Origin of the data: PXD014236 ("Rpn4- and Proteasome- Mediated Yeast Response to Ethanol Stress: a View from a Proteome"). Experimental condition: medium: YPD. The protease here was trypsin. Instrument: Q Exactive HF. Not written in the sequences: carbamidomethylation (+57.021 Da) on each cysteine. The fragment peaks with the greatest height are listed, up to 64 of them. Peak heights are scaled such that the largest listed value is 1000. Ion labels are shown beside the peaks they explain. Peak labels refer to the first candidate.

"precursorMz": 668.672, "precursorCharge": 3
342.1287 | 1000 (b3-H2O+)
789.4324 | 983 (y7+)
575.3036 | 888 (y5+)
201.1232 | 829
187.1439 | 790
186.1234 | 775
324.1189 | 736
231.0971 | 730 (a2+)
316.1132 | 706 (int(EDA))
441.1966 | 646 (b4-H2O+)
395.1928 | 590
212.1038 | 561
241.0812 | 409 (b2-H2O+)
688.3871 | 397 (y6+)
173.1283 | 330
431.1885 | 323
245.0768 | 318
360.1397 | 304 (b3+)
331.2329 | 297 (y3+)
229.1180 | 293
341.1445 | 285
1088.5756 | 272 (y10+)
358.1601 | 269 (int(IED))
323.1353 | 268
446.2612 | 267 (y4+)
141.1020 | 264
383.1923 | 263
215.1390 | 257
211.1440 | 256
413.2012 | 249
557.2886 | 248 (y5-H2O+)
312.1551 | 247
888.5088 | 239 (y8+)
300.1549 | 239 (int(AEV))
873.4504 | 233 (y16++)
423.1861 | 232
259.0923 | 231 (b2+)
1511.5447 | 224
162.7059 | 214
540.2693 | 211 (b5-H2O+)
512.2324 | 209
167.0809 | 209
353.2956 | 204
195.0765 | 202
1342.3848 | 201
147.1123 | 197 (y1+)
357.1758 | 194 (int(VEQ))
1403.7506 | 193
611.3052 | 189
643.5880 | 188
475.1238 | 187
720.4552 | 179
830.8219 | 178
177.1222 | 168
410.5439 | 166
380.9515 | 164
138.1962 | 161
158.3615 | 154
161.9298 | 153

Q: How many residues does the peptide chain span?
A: Residues: 18.

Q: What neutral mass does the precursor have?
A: The calculation (m/z − 1.00728) × 3 returns 2002.994 Da.

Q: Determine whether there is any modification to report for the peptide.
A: Nope.

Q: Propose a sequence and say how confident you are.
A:
1. EETVVEQTAEVTIEDALK: 99%

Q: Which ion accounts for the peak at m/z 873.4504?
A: m/z 873.4504 is y16++: the last 16 residues (TVVEQTAEVTIEDALK), charge 2+.

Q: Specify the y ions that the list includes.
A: y1, y3, y4, y5, y6, y7, y8, y10 and y16.